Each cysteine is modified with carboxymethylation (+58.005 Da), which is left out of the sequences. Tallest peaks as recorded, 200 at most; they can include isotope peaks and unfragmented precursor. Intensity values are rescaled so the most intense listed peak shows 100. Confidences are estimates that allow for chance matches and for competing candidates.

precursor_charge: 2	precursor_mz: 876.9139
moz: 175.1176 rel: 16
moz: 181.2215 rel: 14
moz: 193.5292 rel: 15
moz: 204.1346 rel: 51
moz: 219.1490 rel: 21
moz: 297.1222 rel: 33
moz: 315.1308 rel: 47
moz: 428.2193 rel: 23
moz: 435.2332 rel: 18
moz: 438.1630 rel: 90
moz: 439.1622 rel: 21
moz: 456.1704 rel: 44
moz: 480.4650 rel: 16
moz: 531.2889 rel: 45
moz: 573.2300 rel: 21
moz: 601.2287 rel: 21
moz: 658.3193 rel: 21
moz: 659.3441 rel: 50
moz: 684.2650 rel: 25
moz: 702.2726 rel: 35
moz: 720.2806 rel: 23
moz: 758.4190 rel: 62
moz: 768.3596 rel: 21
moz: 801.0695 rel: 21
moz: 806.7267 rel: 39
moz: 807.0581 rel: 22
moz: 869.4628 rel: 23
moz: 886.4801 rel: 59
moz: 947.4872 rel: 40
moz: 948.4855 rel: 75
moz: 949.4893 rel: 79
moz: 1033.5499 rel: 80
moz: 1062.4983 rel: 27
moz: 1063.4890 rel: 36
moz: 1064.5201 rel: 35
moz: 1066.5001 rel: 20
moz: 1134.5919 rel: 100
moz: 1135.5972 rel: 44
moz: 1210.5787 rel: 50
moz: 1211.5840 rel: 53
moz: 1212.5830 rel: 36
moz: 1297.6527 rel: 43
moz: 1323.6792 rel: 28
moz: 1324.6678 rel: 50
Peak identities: y2 at 204.1346, y5 at 531.2889, y6 at 659.3441, y7 at 758.4190, y8 at 886.4801, y9 at 1033.5499, y10 at 1134.5919, y11 at 1297.6527, b5 at 456.1704, b7 at 720.2806, y8-NH3 at 869.4628, y8-NH3 2+ at 435.2332, b5-H2O at 438.1630, b6-H2O at 601.2287, b7-H2O at 702.2726, b5-H2O isotope at 439.1622, y10 isotope at 1135.5972
Top candidate: [Gln->pyro-Glu]-QDAGTYTFQVQNNVGK - very strong
Formula: C76H113N21O27; Precursor error: +1.0 ppm; Share of listed intensity explained: 48%; Measured neutral mass: 1751.813 Da

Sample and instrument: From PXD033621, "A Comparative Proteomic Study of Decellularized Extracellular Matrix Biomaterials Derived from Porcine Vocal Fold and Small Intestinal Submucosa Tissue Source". Sample: Sus scrofa. Recorded for this sample: material: vocal fold; treatment: native (not decellularized). Proteins were digested with trypsin. Acquisition instrument: Orbitrap Fusion.